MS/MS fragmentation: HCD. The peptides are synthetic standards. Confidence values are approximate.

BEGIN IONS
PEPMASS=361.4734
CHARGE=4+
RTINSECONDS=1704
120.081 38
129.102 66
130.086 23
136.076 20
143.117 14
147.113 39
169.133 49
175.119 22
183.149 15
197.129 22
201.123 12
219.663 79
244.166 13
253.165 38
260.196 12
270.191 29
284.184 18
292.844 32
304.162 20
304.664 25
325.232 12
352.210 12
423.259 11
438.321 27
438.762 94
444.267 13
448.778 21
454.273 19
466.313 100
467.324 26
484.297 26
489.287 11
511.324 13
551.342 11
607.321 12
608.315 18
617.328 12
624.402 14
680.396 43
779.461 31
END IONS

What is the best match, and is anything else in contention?
IRPVTPVEKYIK, 99%

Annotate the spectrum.
mz,ion
129.102,y1-18
130.086,y1-17
136.076,immonium Y
147.113,y1
169.133,internal PV-28
175.119,b3-18(2+)
197.129,internal PV
201.123,internal VT
253.165,b2-17
260.196,y2
270.191,b2
284.184,b5(2+)
292.844,y7(3+)
423.259,y3
438.321,a4
438.762,y7(2+)
466.313,b4
489.287,y8(2+)
617.328,internal PVEKY
680.396,y5
779.461,y6

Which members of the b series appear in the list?
b2, b4 and b5.

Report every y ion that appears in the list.
y1, y2, y3, y5, y6, y7 and y8.

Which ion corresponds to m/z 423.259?
m/z 423.259 corresponds to y3, i.e. the last 3 residues (YIK), charge 1+.

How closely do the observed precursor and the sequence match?
Error in ppm: -0.8 (calculated m/z 361.4737).